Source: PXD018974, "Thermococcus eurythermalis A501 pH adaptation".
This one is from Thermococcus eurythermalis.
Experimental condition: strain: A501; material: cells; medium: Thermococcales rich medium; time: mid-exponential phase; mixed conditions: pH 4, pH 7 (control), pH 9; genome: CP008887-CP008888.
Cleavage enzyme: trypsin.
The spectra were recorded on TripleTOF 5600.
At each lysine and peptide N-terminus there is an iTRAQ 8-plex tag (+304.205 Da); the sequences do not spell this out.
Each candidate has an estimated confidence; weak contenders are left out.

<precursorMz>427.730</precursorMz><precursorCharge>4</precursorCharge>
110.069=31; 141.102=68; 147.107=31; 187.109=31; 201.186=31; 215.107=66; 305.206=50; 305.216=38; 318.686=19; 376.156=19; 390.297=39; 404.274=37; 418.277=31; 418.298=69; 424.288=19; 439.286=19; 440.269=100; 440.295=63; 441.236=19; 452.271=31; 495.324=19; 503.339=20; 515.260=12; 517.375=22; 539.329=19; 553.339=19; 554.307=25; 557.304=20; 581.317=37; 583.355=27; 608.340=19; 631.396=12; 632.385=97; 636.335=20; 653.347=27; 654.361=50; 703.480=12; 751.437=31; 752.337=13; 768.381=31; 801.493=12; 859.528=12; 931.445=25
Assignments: 554.31 y4+ | 653.35 y5+ | 768.38 y6+ | 931.45 y7+ | 452.27 b1+ | 581.32 b2+ | 636.34 y5-NH3+ | 424.29 a1+ | 553.34 a2+ | 110.07 immonium H | 305.21 whole tag
Rank 1: FEVPYDVIHER
How sure: firm, 99%
Molecular formula: C72[13C]7H118N19[15N]O22; Monoisotopic mass: 1706.8935 Da; Share of listed intensity explained: 23%; Cleavages seen: 6 of 10; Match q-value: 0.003; Protein: Probable glycine dehydrogenase (decarboxylating) subunit 1 (gcvPA, A0A097QTU0); Species: Thermococcus eurythermalis; Neutral mass: 1706.891 Da; Order not shown by the fragments: V3-P4, I8-R11